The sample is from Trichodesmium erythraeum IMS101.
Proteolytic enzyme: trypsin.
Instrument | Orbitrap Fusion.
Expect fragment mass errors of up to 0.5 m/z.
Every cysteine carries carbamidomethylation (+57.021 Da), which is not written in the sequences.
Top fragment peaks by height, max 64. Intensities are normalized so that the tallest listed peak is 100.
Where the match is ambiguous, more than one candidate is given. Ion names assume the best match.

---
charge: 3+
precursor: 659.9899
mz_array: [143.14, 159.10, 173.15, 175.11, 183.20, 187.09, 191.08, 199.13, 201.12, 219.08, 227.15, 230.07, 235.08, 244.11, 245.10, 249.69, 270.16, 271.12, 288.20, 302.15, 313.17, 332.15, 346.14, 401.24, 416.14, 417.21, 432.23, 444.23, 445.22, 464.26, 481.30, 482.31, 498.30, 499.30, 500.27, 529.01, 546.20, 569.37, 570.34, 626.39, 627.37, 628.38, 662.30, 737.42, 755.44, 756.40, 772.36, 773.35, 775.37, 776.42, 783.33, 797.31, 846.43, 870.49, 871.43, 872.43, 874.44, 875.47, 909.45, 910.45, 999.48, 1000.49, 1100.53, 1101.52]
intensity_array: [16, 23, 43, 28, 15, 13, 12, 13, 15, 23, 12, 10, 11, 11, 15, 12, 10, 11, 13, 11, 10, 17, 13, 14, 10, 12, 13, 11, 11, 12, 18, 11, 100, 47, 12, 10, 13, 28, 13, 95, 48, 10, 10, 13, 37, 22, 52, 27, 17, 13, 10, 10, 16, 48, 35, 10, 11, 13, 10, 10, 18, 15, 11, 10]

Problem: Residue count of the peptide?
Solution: The peptide has 18 residues.

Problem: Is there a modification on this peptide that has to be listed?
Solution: Negative.

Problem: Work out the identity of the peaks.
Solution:
175.11 y1
288.20 y2
401.24 y3
498.30 y4
249.69 y4 2+
569.37 y5
626.39 y6
755.44 y7
870.49 y8
999.48 y9
1100.53 y10
201.12 b2
444.23 b4
270.16 y2-H2O
271.12 y2-NH3
737.42 y7-H2O
173.15 a2
230.07 a3
481.30 y4-NH3 or b9-H2O 2+
159.10 imm. W
570.34 y5 iso1
627.37 y6 iso1
756.40 y7 iso1
871.43 y8 iso1

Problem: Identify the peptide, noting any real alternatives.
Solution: {"SLGWSFEATEDEGAPLLR": 0.99}

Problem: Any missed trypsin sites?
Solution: There are none.

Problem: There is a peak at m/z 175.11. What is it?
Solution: m/z 175.11, ion y1, the last residue (R), charge 1+.